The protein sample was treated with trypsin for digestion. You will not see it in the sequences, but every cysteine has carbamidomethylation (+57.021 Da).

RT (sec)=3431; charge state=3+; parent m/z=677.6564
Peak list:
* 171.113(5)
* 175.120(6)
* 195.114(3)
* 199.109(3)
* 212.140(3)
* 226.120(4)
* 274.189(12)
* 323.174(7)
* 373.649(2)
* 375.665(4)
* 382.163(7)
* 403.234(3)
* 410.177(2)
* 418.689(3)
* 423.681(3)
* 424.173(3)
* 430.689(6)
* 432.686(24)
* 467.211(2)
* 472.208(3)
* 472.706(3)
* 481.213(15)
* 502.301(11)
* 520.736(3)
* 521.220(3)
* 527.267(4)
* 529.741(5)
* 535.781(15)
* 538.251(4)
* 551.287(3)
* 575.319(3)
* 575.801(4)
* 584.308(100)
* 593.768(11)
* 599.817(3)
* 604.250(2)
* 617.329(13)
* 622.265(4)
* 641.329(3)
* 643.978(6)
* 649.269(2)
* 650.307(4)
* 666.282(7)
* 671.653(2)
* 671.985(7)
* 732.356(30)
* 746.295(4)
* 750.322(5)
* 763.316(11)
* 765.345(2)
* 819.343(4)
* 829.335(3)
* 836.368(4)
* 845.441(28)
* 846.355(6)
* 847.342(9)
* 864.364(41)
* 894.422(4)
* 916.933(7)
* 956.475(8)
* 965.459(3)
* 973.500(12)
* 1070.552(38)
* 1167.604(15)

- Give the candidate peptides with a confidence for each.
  {"TPGNDHQNPPQIDDVEVR": "firm"}

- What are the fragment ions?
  {"171.113": "a2", "175.120": "y1", "195.114": "internal PP", "199.109": "b2", "226.120": "internal PQ", "274.189": "y2", "323.174": "internal PPQ", "375.665": "b7(2+)", "403.234": "y3", "423.681": "b8-H2O(2+)", "424.173": "b8-NH3(2+)", "432.686": "b8(2+)", "472.208": "b9-H2O(2+)", "472.706": "b9-H2O(2+) iso1", "481.213": "b9(2+)", "502.301": "y4", "520.736": "b10-H2O(2+)", "521.220": "b10-NH3(2+)", "527.267": "y9-NH3(2+)", "529.741": "b10(2+)", "535.781": "y9(2+)", "551.287": "internal PPQID", "584.308": "y10(2+)", "593.768": "b11(2+)", "604.250": "b6-H2O", "617.329": "y5", "622.265": "b6", "641.329": "y11(2+)", "643.978": "y17(3+)", "649.269": "internal PGNDHQ", "650.307": "b12(2+)", "671.653": "prec-H2O(3+)", "671.985": "prec-NH3(3+)", "732.356": "y6", "750.322": "b7", "765.345": "b14(2+)", "836.368": "a8", "845.441": "y7", "846.355": "b8-H2O", "847.342": "b8-NH3", "864.364": "b8", "916.933": "y16(2+)", "956.475": "y8-NH3", "965.459": "y17(2+)", "973.500": "y8", "1070.552": "y9", "1167.604": "y10"}